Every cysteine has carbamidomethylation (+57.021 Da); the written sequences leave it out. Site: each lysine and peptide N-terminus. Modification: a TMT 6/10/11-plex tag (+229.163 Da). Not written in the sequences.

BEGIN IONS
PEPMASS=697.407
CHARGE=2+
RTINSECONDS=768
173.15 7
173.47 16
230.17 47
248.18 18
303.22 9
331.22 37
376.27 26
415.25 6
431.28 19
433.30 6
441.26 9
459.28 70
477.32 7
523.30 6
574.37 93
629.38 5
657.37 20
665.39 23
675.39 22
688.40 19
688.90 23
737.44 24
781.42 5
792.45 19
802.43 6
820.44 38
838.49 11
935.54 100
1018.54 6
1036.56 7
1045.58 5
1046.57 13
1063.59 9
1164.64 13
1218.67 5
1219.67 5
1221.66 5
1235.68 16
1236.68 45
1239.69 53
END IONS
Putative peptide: TQPTYPTK, 99%
Share of listed intensity explained: 71% | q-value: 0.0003
Peak labels: whole tag = 230.17, a1 = 303.22, b1 = 331.22, y1 = 376.27, a2 = 431.28, b2-H2O = 441.26, b2 = 459.28, y2 = 477.32, y7-H2O++ = 523.30, y3 = 574.37, a4 = 629.38, b4 = 657.37, prec-H2O++ = 688.40, prec-NH3++ = 688.90, y4 = 737.44, a5 = 792.45, b5-H2O = 802.43, b5 = 820.44, y5 = 838.49, y6 = 935.54, b7 = 1018.54, y7-H2O = 1045.58, y7-NH3 = 1046.57, y7 = 1063.59

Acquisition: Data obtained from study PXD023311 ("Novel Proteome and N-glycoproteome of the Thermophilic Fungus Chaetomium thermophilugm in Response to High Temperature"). The biological material was derived from Thermochaetoides thermophila. The proteins were cleaved with trypsin. Which instrument and fragmentation? Q Exactive Plus and HCD.